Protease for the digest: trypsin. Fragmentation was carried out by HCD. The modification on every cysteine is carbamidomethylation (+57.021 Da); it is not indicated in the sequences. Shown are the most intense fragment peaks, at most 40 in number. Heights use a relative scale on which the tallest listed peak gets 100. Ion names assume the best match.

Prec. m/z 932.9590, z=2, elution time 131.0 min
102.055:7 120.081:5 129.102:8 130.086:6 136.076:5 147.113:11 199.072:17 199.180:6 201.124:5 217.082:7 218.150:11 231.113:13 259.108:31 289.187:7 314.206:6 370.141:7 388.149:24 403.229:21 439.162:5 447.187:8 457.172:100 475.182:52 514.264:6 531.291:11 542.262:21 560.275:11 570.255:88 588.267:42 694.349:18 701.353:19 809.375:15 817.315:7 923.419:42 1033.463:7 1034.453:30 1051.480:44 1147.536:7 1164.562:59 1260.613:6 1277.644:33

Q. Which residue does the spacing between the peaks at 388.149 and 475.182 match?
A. Observed difference: 87.033. Matching residue: serine (S). Residue mass: 87.032.

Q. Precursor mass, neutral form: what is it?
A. The calculation (m/z − 1.00728) × 2 returns 1863.903 Da.

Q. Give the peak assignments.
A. y1 +K (147.113), y2 +A (218.150), y3 +A (289.187), y4 +N (403.229), y5 +Q (531.291), y6 +Y (694.349), y7 +D (809.375), y8 +N (923.419), y9 +Q (1051.480), y10 +L (1164.562), y11 +L (1277.644), b2 +(pyro)-QF (259.108), b3 +E (388.149), b4 +S (475.182), b5 +L (588.267), b6 +L (701.353), y1-H2O (129.102), y1-NH3 (130.086), y2-NH3 (201.124), y5-NH3 (514.264), y9-H2O (1033.463), y9-NH3 (1034.453), y10-NH3 (1147.536), y11-NH3 (1260.613), b3-H2O (370.141), b4-H2O (457.172), b5-H2O (570.255), a2 (231.113), a4 (447.187), a5 (560.275), int ES-H2O (199.072), int ES (217.082), int SLL (314.206), imm E (102.055), imm F (120.081), imm Y (136.076)

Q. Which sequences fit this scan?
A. (pyro)-QFESLLLQNDYQNAAK
How sure: almost certain, 99%
Also possible: n/a

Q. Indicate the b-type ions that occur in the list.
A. b2, b3, b4, b5 and b6.